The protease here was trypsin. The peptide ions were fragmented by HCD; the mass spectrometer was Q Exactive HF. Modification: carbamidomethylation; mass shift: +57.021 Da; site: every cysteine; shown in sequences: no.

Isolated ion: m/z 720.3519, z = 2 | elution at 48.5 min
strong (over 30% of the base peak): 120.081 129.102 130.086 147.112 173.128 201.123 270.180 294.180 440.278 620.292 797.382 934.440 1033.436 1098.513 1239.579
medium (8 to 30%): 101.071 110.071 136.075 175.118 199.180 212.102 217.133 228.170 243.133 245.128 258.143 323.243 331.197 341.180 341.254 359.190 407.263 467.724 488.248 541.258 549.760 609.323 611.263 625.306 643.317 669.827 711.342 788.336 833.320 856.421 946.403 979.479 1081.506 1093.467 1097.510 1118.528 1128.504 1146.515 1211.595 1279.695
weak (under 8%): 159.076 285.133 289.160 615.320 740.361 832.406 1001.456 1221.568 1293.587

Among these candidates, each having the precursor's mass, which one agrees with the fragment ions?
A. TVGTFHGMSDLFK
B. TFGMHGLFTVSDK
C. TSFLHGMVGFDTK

Final answer: A, TVGTFHGMSDLFK.

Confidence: near certain, 99%
Labelled peaks: y1-18 129.102; a2 173.128; Imm-F 120.081; y7 797.382; y1 147.112; y8 934.440; y11 1239.579; b10 1033.436; y11(2+) 620.292; y2 294.180; b2 201.123; y1-17 130.086; y8(2+) 467.724; b11 1146.515; Imm-H 110.071; y9 1081.506; y3 407.263; b3 258.143; prec-18(2+) 711.342; a4 331.197; b4-18 341.180; y12(2+) 669.827; y9(2+) 541.258; b6 643.317; b4 359.190; y5 609.323; a11 1118.528; b5-18 488.248; b11-18 1128.504; b6-18 625.306; a6 615.320; b12 1293.587; y11-18 1221.568; internal-GT 159.076; internal-FH 285.133; y6 740.361